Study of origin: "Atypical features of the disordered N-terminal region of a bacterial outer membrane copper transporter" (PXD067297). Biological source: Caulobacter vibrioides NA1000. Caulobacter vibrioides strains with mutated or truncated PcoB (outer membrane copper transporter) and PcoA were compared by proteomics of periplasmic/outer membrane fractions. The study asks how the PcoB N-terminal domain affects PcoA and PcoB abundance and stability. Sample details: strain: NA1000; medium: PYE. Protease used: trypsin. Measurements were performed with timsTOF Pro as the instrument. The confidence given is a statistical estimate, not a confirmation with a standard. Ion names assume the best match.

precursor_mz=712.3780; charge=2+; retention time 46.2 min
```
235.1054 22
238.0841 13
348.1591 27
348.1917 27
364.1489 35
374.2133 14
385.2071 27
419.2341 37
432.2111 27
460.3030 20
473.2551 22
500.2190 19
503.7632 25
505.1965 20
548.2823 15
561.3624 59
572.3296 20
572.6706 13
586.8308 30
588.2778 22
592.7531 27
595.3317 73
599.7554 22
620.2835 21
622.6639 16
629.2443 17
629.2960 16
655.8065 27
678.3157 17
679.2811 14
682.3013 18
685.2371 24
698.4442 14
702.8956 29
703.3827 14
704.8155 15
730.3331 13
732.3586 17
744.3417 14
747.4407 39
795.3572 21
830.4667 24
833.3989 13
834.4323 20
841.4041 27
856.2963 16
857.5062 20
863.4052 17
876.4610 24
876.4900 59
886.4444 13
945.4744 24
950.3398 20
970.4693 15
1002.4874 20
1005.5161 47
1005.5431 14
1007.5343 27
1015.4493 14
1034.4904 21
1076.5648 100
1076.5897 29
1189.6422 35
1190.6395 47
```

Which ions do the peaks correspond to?
y_5 at 561.3624, y_6 at 747.4407, y_7 at 876.4900, y_8 at 1005.5161, y_9 at 1076.5648, y_10 at 1189.6422, y_10++ at 595.3317, b_2 at 235.1054, b_3 at 348.1917, b_4 at 419.2341, b_5 at 548.2823, b_7 at 863.4052, precursor-H2O++ at 703.3827, int ALAE at 385.2071, y_10 iso1 at 1190.6395

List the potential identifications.
YALAEEWTTIVK 0.99

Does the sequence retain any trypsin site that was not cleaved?
Missed cleavages: none.

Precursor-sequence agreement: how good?
With a calculated m/z of 712.3770, the error comes to +1.4 ppm.

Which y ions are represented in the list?
y5, y6, y7, y8, y9 and y10.

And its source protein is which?
Alkanesulfonate monooxygenase (CCNA_01227, A0A0H3C8Y1), residues 150 to 161.